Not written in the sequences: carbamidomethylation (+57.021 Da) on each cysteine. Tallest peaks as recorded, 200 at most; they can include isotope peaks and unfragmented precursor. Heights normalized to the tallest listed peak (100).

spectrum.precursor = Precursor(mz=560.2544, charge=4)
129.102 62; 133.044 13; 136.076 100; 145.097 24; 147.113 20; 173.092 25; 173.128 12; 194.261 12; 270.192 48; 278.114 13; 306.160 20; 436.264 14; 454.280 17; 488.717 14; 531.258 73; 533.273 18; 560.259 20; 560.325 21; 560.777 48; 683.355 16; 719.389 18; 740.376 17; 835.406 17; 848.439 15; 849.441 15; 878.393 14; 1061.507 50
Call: RLPSNDGCYNPEDVEHHAK
Confidence: 90%
Formula: C93H140N30O33S; Theoretical neutral mass: 2236.9920 Da; Precursor error: -1.6 ppm; Explained intensity: 65%; Cleavages seen: 7 of 18; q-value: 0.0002; Observed mass: 2236.988 Da
What each peak is: 147.113 [y1], 835.406 [y7], 1061.507 [y9], 531.258 [y9^2], 270.192 [b2], 454.280 [b4], 683.355 [b6], 740.376 [b7], 129.102 [y1-H2O], 436.264 [b4-H2O], 560.259 [prec^4], 278.114 [int(YN)], 133.044 [imm C(cam)], 136.076 [imm Y]

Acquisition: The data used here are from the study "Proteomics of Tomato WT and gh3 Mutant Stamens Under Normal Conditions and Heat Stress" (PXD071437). Organism: Solanum lycopersicum. Sample details: strain: Micro-Tom; material: stamens from 10 mm floral buds. Peptides were produced with trypsin as the protease. Recorded on Q Exactive.